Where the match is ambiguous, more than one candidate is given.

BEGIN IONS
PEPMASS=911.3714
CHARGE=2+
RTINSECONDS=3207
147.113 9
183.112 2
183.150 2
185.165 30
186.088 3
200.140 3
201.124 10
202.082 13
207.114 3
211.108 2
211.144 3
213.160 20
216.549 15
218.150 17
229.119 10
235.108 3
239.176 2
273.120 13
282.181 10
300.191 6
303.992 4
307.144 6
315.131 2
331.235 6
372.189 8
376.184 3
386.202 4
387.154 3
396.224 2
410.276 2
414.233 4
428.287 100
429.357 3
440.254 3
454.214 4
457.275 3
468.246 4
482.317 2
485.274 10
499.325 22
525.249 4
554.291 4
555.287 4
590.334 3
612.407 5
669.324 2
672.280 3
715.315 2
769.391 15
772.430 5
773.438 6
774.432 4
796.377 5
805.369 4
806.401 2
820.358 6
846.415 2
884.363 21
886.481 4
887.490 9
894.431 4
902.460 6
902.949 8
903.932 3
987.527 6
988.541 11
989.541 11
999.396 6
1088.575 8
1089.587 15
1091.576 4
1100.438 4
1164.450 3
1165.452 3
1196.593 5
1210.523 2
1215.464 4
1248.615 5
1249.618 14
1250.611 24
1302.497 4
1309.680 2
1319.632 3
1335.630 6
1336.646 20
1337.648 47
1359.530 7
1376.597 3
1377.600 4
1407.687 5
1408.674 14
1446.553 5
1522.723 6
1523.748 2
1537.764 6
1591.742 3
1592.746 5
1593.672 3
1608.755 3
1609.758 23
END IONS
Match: EVFSGSDTDPDM[+15.9949]AFC[+57.0215]K [very likely]
Modified residues: oxidation on M12 and carbamidomethylation on C15 | Chemical formula: C76H112N18O30S2 | Monoisotopic mass: 1820.7233 Da | Precursor mass error: +2.7 ppm | Explained intensity: 13% | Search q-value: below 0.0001 | Protein match: procollagen-lysine 5-dioxygenase (PLOD3, F1MET0) | Protein's organism: Bos taurus | Order not shown by the fragments: E1-V2, P10-D11
Ion assignments:
m/z 147.113: y1
m/z 201.124: a2
m/z 211.108: b2-H2O
m/z 229.119: b2
m/z 307.144: y2
m/z 376.184: b3
m/z 454.214: y3
m/z 525.249: y4
m/z 672.280: y5
m/z 884.363: y7
m/z 999.396: y8
m/z 1100.438: y9
m/z 1215.464: y10
m/z 1302.497: y11
m/z 1359.530: y12
m/z 1446.553: y13

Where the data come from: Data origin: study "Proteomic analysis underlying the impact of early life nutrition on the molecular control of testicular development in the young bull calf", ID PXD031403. Sample source (organism): Bos taurus. The proteins were cleaved with trypsin. Spectra were recorded on Q Exactive using HCD fragmentation.